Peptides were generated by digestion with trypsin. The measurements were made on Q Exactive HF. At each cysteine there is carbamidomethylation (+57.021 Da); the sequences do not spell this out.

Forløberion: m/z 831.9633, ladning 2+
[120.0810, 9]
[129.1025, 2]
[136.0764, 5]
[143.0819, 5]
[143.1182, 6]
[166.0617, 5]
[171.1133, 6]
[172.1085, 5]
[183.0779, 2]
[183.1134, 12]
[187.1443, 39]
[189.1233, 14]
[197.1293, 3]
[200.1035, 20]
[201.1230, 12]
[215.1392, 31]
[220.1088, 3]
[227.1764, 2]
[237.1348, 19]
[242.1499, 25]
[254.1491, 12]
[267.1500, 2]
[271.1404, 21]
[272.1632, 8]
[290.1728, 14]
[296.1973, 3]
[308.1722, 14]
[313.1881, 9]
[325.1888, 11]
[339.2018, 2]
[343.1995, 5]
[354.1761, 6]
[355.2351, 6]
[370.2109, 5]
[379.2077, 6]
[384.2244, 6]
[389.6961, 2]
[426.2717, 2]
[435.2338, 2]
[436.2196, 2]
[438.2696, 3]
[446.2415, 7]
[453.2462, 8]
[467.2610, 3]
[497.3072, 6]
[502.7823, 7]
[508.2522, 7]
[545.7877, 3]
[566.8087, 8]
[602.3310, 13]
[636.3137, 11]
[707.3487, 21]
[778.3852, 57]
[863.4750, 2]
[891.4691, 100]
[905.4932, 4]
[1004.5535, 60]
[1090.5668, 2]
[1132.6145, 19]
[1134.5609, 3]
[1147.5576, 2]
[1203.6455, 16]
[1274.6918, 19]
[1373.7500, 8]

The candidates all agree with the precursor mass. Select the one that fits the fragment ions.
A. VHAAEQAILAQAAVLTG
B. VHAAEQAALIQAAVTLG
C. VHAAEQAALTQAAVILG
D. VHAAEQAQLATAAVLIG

Choice B, VHAAEQAALIQAAVTLG. Ion types: b and y; matched: 16 for A, 20 for B, 11 for C and 7 for D.

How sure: secure
Peak assignments: 143.08 is int(AA), 171.11 is y2-H2O, 172.11 is int(QA-CO), 183.11 is int(VT-H2O), 187.14 is int(TL-CO), 189.12 is y2, 197.13 is int(TL-H2O), 200.10 is int(QA), 201.12 is int(VT), 215.14 is int(TL), 227.18 is int(LI), 237.13 is b2, 242.15 is int(IQ), 271.14 is int(QAA), 272.16 is y3-H2O, 290.17 is y3, 308.17 is b3, 313.19 is int(IQA), 343.20 is int(AAVT), 355.24 is int(LIQ), 370.21 is int(QAAV), 379.21 is b4, 384.22 is int(QAAL), 389.70 is b8++, 426.27 is int(ALIQ), 446.24 is b9++, 502.78 is b10++, 508.25 is b5, 566.81 is b11++, 602.33 is b12++, 636.31 is b6, 707.35 is b7, 778.39 is b8, 863.48 is a9, 891.47 is b9, 1004.55 is b10, 1132.61 is b11, 1203.65 is b12, 1274.69 is b13, 1373.75 is b14